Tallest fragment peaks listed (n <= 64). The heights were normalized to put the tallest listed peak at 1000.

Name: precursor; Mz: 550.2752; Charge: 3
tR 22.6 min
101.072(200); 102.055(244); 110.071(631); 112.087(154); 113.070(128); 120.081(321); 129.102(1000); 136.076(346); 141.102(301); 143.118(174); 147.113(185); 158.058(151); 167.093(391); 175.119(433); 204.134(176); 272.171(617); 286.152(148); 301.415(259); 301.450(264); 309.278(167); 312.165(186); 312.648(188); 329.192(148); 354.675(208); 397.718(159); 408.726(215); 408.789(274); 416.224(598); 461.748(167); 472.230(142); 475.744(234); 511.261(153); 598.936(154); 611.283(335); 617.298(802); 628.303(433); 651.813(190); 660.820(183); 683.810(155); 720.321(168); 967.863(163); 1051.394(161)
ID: RREEGPPQAPDSPGR
Assignment confidence: 0.90
Modifications: none; Monoisotopic mass: 1647.8077 Da; Precursor error: -2.4 ppm; Backbone bonds with an ion: 6 of 14; Source protein: Structural maintenance of chromosomes protein (SMC4, A0A9L0RBG1); Observed mass: 1647.804 Da; Residues the ladder does not order: R1-E4, G5-Q8, P10-D11, P13-G14
Peak assignments: imm Q (101.072); imm E (102.055); imm R-17 (112.087); y1 (175.119); b4^2+ (286.152); y3-17 (312.165); y3 (329.192); b6-17^2+ (354.675); y4 (416.224); b8^2+ (475.744); b9^2+ (511.261); b5-17 (611.283); b11^2+ (617.298); y6 (628.303); b12-18^2+ (651.813); b12^2+ (660.820)

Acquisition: The sample was obtained from Equus caballus. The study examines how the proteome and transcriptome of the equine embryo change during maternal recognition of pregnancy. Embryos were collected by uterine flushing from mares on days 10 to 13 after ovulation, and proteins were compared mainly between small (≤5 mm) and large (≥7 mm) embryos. Recorded for this sample: material: embryo (conceptus). The protein sample was treated with trypsin for digestion. How were the spectra acquired? On Q Exactive HF, using HCD.